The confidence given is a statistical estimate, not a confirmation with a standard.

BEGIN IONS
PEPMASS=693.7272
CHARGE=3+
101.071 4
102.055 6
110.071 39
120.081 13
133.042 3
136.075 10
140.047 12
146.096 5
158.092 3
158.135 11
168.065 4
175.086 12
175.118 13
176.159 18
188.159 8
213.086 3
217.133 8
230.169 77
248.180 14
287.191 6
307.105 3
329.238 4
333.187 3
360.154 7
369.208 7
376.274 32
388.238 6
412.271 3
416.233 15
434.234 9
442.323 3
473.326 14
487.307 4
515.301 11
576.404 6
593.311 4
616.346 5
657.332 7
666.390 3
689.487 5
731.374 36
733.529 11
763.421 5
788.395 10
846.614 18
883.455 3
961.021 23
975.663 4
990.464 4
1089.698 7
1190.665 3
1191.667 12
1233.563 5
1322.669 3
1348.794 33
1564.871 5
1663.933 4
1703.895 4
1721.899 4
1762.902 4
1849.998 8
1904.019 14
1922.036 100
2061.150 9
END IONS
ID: [TMT6plex]-GEVTDGW[Oxidation]NEIK[TMT6plex]K[TMT6plex] (90%)
Chemical formula: C84[13C]12H154N19[15N]3O28
Precursor mass error: -0.9 ppm
Intensity explained: 41%
Bond coverage: 11 of 11
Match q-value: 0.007
Source protein: ADF-H domain-containing protein (NEMVEDRAFT_v1g236923, A7S4X7)
Measured neutral mass: 2078.160 Da
Residues the ladder does not order: none
Fragment annotation: y1 at 376.27, y2 at 733.53, y3 at 846.61, y4 at 975.66, y5 at 1089.70, y7 at 1348.79, y9 at 1564.87, y10 at 1663.93, b1 at 287.19, b2 at 416.23, b3 at 515.30, b4 at 616.35, b5 at 731.37, b6 at 788.40, b7 at 990.46, b9 at 1233.56, b11 at 1703.90, y7-NH3²⁺ at 666.39, a2 at 388.24, a3 at 487.31, E immonium at 102.06, whole tag at 230.17

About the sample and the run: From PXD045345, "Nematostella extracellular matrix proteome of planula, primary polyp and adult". Species sampled: Nematostella vectensis. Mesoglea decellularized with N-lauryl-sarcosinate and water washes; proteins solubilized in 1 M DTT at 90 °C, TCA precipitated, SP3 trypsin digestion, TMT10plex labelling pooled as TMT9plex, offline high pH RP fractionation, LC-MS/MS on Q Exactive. Enzyme: trypsin. MS/MS acquired on Q Exactive.